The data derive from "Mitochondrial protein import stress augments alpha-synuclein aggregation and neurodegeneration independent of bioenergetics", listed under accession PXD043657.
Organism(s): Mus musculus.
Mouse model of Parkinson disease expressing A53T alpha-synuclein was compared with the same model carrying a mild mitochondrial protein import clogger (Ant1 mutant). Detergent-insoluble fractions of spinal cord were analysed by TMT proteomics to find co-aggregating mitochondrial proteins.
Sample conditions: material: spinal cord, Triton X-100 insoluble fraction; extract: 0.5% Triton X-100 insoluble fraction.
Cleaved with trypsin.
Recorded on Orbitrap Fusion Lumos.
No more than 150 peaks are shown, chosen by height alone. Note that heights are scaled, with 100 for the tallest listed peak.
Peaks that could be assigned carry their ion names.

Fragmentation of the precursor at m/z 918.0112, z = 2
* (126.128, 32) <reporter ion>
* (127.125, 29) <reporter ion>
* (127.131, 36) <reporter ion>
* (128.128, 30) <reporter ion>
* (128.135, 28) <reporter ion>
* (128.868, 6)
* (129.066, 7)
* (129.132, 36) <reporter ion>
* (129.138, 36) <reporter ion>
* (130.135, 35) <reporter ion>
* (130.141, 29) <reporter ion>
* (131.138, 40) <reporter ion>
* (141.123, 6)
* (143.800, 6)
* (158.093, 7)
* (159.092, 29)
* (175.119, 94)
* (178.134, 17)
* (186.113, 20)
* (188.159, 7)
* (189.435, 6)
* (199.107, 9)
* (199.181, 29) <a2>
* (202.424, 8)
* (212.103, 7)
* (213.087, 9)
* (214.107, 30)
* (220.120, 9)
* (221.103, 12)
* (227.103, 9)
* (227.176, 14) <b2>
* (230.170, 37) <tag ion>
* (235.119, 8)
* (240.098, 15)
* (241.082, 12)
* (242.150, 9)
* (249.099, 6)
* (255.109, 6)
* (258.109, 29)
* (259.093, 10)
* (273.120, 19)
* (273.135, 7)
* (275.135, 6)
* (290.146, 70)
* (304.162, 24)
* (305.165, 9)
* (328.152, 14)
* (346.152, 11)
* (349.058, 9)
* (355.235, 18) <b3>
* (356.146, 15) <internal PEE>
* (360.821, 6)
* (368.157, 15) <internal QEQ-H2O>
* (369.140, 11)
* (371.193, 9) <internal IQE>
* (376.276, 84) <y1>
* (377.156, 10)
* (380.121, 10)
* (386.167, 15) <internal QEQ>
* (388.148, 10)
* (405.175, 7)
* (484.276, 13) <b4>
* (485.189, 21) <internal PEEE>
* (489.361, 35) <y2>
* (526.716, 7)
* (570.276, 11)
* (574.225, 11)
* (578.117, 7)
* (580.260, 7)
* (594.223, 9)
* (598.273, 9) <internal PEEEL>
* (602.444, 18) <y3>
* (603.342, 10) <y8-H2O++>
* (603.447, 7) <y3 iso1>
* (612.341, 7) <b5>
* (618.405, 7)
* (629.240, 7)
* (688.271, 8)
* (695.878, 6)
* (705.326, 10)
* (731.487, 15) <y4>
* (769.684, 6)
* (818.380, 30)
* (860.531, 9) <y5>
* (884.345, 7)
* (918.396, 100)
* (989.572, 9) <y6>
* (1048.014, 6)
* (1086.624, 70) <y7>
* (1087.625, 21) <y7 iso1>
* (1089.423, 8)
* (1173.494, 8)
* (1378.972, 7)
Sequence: LIQEQHPEEELIK[+229.1629]
Assignment confidence: near certain
Mods: a TMT 6/10/11-plex tag on K13; Molecular formula: C79[13C]4H136N19[15N]O26; Precursor mass error: +2.1 ppm; Share of listed intensity explained: 48%; Bond coverage: 11 of 12; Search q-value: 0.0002; Organism: Mus musculus; Order not fixed by the main ion series: none